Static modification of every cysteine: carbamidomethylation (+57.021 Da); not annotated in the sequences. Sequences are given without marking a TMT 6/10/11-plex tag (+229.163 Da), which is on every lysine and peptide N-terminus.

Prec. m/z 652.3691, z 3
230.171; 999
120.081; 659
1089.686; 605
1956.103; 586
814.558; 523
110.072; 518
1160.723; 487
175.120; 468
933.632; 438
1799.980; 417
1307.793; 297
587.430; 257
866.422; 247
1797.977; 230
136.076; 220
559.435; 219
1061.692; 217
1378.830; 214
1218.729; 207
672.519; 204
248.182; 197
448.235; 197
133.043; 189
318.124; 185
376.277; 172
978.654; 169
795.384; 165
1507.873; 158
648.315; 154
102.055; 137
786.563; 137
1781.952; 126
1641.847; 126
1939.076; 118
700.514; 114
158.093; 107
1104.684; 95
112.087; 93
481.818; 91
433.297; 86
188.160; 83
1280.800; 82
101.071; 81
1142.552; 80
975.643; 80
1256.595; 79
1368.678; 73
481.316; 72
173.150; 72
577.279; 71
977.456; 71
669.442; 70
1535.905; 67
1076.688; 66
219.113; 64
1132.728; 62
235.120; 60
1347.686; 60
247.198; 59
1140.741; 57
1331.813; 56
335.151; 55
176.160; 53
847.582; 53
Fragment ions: y1 175.120 | y2 335.151 | y3 448.235 | y4 577.279 | y5 648.315 | y6 795.384 | y7 866.422 | y11 1368.678 | b1 587.430 | b2 700.514 | b3 814.558 | b4++ 481.316 | b5 1089.686 | b6 1160.723 | b7 1307.793 | b8 1378.830 | b9 1507.873 | y1-NH3 158.093 | y2-NH3 318.124 | y8-NH3 977.456 | a1 559.435 | a2 672.519 | a3 786.563 | a5 1061.692 | a6 1132.728 | internal AF 219.113 | imm(Q) 101.071 | imm(E) 102.055 | imm(R-NH3) 112.087 | imm(F) 120.081 | imm(C(cam)) 133.043 | intact tag 230.171
Best hit: KLNFQAFAELCR [99%]
Modifications: only the fixed ones
Elemental formula: C83[13C]8H145N21[15N]2O22S
Monoisotopic mass: 1954.0864 Da
Precursor error: -0.5 ppm
Bond coverage: 11 of 11
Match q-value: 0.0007
Order not fixed by the main ion series: none

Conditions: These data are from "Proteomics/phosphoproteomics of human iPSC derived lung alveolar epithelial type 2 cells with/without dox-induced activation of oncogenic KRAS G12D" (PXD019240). Species of origin: Homo sapiens. Digestion of the proteins employed trypsin. The measurements were made on Q Exactive HF-X. Where isotope peaks gave a fragment's charge, it was converted to its singly charged m/z.